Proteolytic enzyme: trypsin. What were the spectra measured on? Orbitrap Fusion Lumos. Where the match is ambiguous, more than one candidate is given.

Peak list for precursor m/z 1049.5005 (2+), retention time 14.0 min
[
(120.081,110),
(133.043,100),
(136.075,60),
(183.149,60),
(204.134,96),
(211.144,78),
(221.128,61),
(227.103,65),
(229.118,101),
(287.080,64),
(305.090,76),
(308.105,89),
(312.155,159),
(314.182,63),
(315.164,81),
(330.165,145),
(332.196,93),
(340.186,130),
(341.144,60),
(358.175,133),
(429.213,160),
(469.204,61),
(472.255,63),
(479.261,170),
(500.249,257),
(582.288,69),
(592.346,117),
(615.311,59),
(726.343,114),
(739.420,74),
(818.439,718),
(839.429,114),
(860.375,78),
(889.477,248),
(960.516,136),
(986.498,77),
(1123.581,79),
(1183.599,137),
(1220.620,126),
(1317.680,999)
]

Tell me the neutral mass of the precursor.
First m/z − 1.00728, then × 2: 2096.986 Da.

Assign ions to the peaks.
204.134,y2+ +GK
332.196,y3+ +Q
479.261,y4+ +F
592.346,y5+ +L
818.439,y7+ +PE
889.477,y8+ +A
960.516,y9+ +A
1123.581,y10+ +Y
1220.620,y11+ +P
1317.680,y12+ +P
229.118,b2+ +LD
330.165,b3+ +T
314.182,y3-H2O+
315.164,y3-NH3+
312.155,b3-H2O+
227.103,internal PE
287.080,internal C[Carbamidomethyl]GS-H2O
305.090,internal C[Carbamidomethyl]GS
308.105,internal FC[Carbamidomethyl]
340.186,internal PEL
358.175,internal PPY
429.213,internal PPYA
500.249,internal PPYAA
615.311,internal PELFQ
120.081,imm F
133.043,imm C(cam)
136.075,imm Y

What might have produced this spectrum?
LDTFC[Carbamidomethyl]GSPPYAAPELFQGK (very high)

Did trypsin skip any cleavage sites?
The peptide contains none.

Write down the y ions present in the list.
y2, y3, y4, y5, y7, y8, y9, y10, y11 and y12.

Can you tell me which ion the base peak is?
m/z 1317.680 is labelled y12+, which refers to the last 12 residues (PPYAAPELFQGK), charge 1+.

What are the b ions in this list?
b2 and b3.